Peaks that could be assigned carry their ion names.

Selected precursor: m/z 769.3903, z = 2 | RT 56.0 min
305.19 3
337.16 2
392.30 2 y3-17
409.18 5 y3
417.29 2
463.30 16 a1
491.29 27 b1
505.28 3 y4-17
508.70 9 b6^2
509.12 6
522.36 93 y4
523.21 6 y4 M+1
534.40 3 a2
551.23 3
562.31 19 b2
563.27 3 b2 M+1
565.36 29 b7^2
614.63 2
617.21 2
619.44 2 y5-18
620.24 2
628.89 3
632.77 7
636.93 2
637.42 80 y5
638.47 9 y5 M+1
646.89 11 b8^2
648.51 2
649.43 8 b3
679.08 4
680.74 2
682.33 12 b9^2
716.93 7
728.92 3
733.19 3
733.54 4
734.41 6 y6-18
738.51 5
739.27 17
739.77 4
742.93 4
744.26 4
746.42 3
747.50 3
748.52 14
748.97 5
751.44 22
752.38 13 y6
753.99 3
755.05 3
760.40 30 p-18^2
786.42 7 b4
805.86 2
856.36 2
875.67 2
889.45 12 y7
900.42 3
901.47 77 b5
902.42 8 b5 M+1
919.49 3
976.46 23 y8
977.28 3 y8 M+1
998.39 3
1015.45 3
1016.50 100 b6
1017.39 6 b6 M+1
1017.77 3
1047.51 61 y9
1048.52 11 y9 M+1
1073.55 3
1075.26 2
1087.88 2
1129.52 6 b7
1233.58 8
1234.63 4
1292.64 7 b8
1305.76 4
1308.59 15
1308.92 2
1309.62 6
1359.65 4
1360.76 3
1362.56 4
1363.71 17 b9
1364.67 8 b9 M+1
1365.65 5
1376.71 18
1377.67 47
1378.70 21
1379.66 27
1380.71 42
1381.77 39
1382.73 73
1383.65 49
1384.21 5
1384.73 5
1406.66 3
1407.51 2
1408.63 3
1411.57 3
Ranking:
#1 (tmtpro)-WASHDDLYAR (prob. 0.99)
Modified residues: a TMTpro tag on the N-terminus | Chemical formula: C63[13C]7H101N17[15N]2O20 | Source protein: Dolichol-phosphate mannosyltransferase in lipid-linked oligosaccharide synthesis cluster (KY5_0150c, A0A291Q0Y8) | Location: 91-100 | Taxon: Streptomyces formicae | Neutral mass: 1536.766 Da | Order not shown by the fragments: none

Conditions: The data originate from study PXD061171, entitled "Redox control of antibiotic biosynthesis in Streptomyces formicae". Origin (species): Streptomyces formicae. Protein cleavage by trypsin. Run on Orbitrap Eclipse, fragmented with CID. Fragment tolerance: 0.5 m/z.